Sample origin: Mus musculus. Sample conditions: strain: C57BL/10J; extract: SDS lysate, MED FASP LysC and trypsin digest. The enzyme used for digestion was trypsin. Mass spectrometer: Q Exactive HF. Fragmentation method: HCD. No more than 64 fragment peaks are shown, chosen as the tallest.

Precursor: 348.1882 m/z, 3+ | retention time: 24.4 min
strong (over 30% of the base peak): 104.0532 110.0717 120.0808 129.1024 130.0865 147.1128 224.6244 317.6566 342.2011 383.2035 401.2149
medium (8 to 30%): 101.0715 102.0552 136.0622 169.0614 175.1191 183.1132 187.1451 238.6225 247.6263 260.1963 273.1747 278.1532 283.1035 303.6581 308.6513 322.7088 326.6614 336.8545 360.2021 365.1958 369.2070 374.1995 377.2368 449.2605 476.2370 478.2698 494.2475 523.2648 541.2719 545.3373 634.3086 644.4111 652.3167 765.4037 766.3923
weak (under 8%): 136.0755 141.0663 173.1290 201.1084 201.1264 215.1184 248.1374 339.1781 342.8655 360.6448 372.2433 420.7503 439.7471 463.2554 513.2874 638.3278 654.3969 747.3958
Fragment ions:
102.0552  a1
104.0532  imm(M)
110.0717  imm(H)
129.1024  y1-H2O
130.0865  y1-NH3
147.1128  y1
238.6225  b4-H2O^2+
247.6263  b4^2+
278.1532  y2
317.6566  b6-H2O^2+
326.6614  b6^2+
339.1781  b3-H2O
374.1995  b7-H2O^2+
383.2035  b7^2+
476.2370  b4-H2O
478.2698  y4
494.2475  b4
634.3086  b6-H2O
652.3167  b6
747.3958  b7-H2O
765.4037  b7
Best hit: EARHASLMK
Estimated probability: 0.98
Close rivals: none close
Calculated mass: 1041.5389 Da | Intensity explained: 50% | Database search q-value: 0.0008 | Measured neutral mass: 1041.543 Da | Order taken from the database: E1-H4